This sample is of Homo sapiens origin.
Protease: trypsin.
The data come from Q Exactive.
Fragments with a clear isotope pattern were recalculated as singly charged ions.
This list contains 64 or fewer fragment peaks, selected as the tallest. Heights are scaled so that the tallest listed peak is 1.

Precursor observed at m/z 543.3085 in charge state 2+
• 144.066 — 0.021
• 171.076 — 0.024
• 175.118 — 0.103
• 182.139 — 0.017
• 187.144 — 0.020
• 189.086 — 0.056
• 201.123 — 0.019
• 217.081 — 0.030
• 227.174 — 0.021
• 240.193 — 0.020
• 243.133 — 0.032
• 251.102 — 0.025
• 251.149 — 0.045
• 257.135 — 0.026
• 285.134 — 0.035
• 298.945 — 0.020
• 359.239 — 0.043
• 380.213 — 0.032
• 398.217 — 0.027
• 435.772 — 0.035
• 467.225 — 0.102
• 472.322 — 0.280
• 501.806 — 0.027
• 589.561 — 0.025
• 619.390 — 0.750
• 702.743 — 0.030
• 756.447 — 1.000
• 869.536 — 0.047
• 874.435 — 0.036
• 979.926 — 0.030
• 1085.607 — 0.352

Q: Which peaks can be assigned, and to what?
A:
y1 +R: 175.12
y3 +AL: 359.24
y4 +L: 472.32
y5 +F: 619.39
y6 +H: 756.45
y7 +L: 869.54
b2 +DT: 217.08
b4 +LH: 467.23
a2: 189.09
precursor: 1085.61
internal LH: 251.15
internal HF: 285.13
internal LHF: 398.22

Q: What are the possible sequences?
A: DTLHFLALR (confidence 99%)